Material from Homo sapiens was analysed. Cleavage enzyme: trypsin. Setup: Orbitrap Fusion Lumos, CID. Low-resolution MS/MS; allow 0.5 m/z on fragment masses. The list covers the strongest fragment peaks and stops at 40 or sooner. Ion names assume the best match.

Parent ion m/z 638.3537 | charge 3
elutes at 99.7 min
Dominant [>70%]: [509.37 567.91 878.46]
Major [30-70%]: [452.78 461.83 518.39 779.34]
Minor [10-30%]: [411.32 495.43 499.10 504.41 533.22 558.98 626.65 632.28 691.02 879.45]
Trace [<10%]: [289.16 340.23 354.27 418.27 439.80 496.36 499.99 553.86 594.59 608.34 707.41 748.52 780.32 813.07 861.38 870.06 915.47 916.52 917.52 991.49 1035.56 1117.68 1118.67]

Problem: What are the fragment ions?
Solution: y(2) (289.16) | b(5)²⁺ (354.27) | b(6)²⁺ (411.32) | y(3) (418.27) | y(7)²⁺ (439.80) | b(7)-H2O²⁺ (452.78) | b(7)²⁺ (461.83) | a(3) (509.37) | b(8)²⁺ (518.39) | y(4) (533.22) | b(9)-H2O²⁺ (558.98) | b(9)²⁺ (567.91) | b(4) (608.34) | y(5) (632.28) | b(11)²⁺ (691.02) | b(5) (707.41) | b(12)²⁺ (748.52) | y(6) (779.34) | y(6) iso1 (780.32) | b(13)²⁺ (813.07) | b(14)²⁺ (870.06) | y(7) (878.46) | y(7) iso1 (879.45) | y(8) (991.49) | b(8) (1035.56) | b(9)-NH3 (1117.68)

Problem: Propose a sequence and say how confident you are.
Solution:
#1 (+229.16)-HLGAVNTIVFVDENR (confidence 99%)

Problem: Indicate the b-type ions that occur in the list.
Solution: b4, b5, b6, b7, b8, b9, b11, b12, b13 and b14.

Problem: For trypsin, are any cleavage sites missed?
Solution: Missed sites: 0.

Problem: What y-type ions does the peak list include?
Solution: y2, y3, y4, y5, y6, y7 and y8.

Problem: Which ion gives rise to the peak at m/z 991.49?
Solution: m/z 991.49 = y(8); the last 8 residues (IVFVDENR), charge 1+.